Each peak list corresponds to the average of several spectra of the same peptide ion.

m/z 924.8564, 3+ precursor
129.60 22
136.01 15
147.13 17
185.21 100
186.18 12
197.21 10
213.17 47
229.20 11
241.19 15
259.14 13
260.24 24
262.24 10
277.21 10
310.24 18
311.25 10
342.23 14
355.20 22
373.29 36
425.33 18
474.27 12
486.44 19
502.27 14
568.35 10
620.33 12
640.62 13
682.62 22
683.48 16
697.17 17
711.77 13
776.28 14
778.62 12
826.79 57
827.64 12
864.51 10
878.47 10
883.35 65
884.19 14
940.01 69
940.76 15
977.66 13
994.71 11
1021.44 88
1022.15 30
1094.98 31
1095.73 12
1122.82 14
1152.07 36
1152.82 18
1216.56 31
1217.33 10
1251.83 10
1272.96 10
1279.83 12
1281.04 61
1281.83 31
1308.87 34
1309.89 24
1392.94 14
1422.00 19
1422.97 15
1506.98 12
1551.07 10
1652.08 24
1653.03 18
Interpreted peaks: y1+ +K 147.13, y2+ +L 260.24, y3+ +L 373.29, y4+ +L 486.44, y6+ +PV 682.62, y9+ +GRV 994.71, y10+ +Q 1122.82, y11+ +E 1251.83, y12+ +G 1308.87, y13+ +L 1422.00, y13++ 711.77, y14+ +E 1551.07, y14++ 776.28, y15+ +T 1652.08, y15++ 826.79, y16++ +I 883.35, y17++ +L 940.01, y18++ +Y 1021.44, y20++ +NF 1152.07, y21++ +E 1216.56, y22++ +E 1281.04, b2+ +LV 213.17, b3+ +E 342.23, y9-NH3+ 977.66, b5-NH3+ 568.35, b7-NH3+ 878.47, a2+ 185.21, y19++ or b19++ 1094.98, Y immonium 136.01, y12+ iso1 1309.89, y13+ iso1 1422.97, y15+ iso1 1653.03
Proposed peptide: LVEENFYLITELGEQGRVPVLLLK
Certainty: firm, 99%
Other contenders: none in contention
Monoisotopic mass: 2771.5473 Da; Bonds covered: 18 of 23

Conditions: In terms of species, the sample is from Zea mays. MS2 fragmentation method: HCD. Fragment tolerance: 0.5 m/z.